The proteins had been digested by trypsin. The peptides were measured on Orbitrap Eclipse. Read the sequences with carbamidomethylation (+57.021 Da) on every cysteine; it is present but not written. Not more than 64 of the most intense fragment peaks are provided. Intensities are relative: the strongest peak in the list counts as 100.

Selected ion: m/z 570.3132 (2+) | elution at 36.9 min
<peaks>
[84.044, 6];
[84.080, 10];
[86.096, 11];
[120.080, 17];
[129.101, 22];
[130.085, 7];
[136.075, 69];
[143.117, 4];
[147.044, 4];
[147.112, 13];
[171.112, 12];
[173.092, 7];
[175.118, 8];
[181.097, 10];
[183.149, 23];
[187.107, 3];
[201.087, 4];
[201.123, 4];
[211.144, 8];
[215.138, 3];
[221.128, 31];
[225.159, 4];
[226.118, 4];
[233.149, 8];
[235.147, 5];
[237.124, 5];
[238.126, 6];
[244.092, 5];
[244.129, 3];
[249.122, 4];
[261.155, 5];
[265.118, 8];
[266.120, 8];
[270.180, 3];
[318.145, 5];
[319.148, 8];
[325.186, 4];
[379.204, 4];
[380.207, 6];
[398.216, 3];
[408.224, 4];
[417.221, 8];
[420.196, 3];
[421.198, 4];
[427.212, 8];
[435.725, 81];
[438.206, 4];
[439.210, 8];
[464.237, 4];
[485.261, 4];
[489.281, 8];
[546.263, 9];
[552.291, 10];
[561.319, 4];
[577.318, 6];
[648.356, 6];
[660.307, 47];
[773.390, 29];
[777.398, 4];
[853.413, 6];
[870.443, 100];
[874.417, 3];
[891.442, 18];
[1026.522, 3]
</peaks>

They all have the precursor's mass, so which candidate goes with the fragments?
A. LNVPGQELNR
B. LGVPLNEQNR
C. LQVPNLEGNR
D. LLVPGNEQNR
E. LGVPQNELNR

B, namely LGVPLNEQNR.

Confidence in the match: near certain, 99%
Peak assignments: y1 +R 175.12, y3 +QN 417.22, y4 +E 546.26, y5 +N 660.31, y6 +L 773.39, y7 +P 870.44, y7^2 435.73, y8^2 +V 485.26, y9 +G 1026.52, b2 +LG 171.11, b3 +V 270.18, y7-NH3 853.41, y7-NH3^2 427.21, a2 143.12, int PL-CO 183.15, int PL 211.14, int NE 244.09, int PLN 325.19, E-H2O immonium 84.04, L/I immonium 86.10